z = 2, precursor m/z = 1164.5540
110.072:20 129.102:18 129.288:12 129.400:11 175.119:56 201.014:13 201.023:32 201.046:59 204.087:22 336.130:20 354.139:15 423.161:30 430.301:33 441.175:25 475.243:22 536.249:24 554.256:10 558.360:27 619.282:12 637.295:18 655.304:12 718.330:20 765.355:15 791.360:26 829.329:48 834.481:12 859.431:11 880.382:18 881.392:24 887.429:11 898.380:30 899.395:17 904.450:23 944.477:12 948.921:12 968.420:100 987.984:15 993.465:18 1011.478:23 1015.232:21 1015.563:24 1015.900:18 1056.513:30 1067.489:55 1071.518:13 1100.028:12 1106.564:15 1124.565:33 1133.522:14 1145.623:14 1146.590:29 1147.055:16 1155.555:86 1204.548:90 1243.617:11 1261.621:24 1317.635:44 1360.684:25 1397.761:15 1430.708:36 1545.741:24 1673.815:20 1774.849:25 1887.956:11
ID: ESHSLTQDLLHVSYNEYHR (prob. 99%)
Modified residues: none | Molecular formula: C101H150N30O34 | Calculated mass: 2327.0931 Da | Mass error: +0.2 ppm | Intensity explained: 65% | Backbone bonds with an ion: 16 of 18 | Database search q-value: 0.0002 | Organism: Tenebrio molitor | Neutral mass: 2327.093 Da | Order taken from the database: N15-E16, Y17-H18
Peak labels:
ion	m/z
y7	968.420
y9	1204.548
parent-H2O^2+	1155.555
y1	175.119
y8	1067.489
y10	1317.635
y11	1430.708
b10	1124.565
y17^2+	1056.513
b8	898.380
b4-H2O	423.161
b12	1360.684
y14	1774.849
b4	441.175
y12	1545.741
b11	1261.621
b5-H2O	536.249
y6	881.392
b9	1011.478
y3	475.243
H immonium	110.072
b3-H2O	336.130
y5	718.330
y13	1673.815
b6-H2O	637.295
b8-H2O	880.382
b9-H2O	993.465
y16^2+	987.984
b3	354.139
b7-H2O	765.355
b10-H2O	1106.564
b6	655.304
y15^2+	944.477
y18^2+	1100.028
y15	1887.956
b11-H2O	1243.617
b5	554.256

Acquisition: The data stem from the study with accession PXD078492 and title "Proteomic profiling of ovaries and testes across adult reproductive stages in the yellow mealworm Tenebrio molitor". The biological material was derived from Tenebrio molitor. Experimental condition: material: ovary; time: 1 days post-eclosion. Digestion enzyme: trypsin. The instrument in this experiment was Q Exactive HF; ions were fragmented by HCD.